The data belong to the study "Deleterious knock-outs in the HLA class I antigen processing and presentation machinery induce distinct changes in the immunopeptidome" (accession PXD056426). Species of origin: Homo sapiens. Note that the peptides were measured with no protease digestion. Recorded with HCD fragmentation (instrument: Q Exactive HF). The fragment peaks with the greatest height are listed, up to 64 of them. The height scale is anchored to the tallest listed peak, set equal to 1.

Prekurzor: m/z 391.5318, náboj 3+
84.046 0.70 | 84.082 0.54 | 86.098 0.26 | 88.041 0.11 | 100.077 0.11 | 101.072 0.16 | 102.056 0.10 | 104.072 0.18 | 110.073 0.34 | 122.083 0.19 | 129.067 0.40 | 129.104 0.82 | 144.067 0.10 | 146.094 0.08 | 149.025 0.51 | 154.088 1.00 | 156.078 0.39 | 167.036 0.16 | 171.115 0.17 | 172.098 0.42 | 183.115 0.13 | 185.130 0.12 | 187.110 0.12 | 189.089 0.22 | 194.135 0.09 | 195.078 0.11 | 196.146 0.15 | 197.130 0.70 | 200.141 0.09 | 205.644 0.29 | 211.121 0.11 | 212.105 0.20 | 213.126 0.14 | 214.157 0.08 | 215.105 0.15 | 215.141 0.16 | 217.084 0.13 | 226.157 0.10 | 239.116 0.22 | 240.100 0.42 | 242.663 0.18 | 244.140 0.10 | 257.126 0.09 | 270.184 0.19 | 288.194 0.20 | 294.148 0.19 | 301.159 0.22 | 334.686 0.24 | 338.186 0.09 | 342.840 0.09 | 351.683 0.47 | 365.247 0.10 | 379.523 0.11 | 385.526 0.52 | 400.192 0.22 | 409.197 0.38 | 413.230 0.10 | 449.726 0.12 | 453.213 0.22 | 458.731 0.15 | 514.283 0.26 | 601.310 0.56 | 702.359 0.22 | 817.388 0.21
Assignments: y1 +H at 156.078, y2²⁺ +T at 129.067, y3 +R at 413.230, y4 +T at 514.283, y5 +S at 601.310, y5²⁺ at 301.159, y6 +T at 702.359, y6²⁺ at 351.683, y7 +D at 817.388, y7²⁺ at 409.197, b2 +QQ at 257.126, b8²⁺ at 458.731, y7-H2O²⁺ at 400.192, b2-H2O at 239.116, b2-NH3 at 240.100, b3-H2O at 338.186, b4-H2O at 453.213, b8-H2O²⁺ at 449.726, a1 at 101.072, p-H2O³⁺ at 385.526, Imm-Q-NH3 at 84.046, Imm-D at 88.041, Imm-H at 110.073
Match: QQVDTSTRTH
How sure: 0.99
Mods: none | Molecular formula: C46H77N17O19 | Intensity explained: 42% | Cleavages seen: 8 of 9 | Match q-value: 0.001 | Source protein: Keratin, type II cytoskeletal 1 (KRT1, P04264) | Precursor neutral mass: 1171.574 Da